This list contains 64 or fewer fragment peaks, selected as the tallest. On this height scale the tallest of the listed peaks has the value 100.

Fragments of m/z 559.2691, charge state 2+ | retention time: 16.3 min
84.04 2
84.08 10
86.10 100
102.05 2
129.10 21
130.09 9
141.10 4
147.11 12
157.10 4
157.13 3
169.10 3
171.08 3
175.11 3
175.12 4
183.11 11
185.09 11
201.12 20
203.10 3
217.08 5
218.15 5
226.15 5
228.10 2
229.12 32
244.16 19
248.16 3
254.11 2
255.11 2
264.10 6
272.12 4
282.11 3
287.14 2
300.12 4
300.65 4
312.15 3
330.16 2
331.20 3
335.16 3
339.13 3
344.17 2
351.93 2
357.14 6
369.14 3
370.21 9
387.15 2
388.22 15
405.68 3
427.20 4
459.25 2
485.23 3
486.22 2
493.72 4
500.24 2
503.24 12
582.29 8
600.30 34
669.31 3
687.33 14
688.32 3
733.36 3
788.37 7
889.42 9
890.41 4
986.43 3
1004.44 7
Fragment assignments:
147.11,y1+
244.16,y2+
331.20,y3+
388.22,y4+
503.24,y5+
600.30,y6+
300.65,y6++
687.33,y7+
344.17,y7++
788.37,y8+
889.42,y9+
1004.44,y10+
229.12,b2+
330.16,b3+
129.10,y1-H2O+
130.09,y1-NH3+
226.15,y2-H2O+
370.21,y4-H2O+
485.23,y5-H2O+
486.22,y5-NH3+
582.29,y6-H2O+
669.31,y7-H2O+
335.16,y7-H2O++
986.43,y10-H2O+
493.72,y10-H2O++
312.15,b3-H2O+
500.24,b5-H2O+
201.12,a2+
157.10,int SP-CO
175.11,int TT-CO
185.09,int SP
203.10,int TT
217.08,int DT
282.11,int SPN(deam)-H2O
300.12,int SPN(deam)
357.14,int SPN(deam)G
84.08,Imm-K-NH3
86.10,Imm-L/I
Putative peptide: IDTTSPN(deam)GSPK
Conf.: confident, 99%
Other candidates: -
PTMs: deamidation on N7
Elemental formula: C46H76N12O20
Calculated mass: 1116.5299 Da
Intensity explained: 82%
Bond coverage: 10 of 10
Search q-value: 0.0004
From protein: DNA-directed RNA polymerase subunit alpha (rpoA, A0A0K2G9L2)
Protein positions: 320-330
Organism: Nitrospira moscoviensis
Precursor neutral mass: 1116.524 Da
Order not fixed by the main ion series: none

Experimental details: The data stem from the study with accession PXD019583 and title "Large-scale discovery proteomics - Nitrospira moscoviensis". The sample under study is from Nitrospira moscoviensis. Sample conditions: run type: fraction series; strain: M-1; genome: NZ_CP011801.1; material: cells; medium: NOB mineral salts medium with nitrite; setting: membrane bioreactor, steady state; extract: soluble protein fraction, high pH reversed-phase fractionated; fraction: high pH fraction 1. The peptides come from proteins digested with trypsin. Acquisition was done on Q Exactive.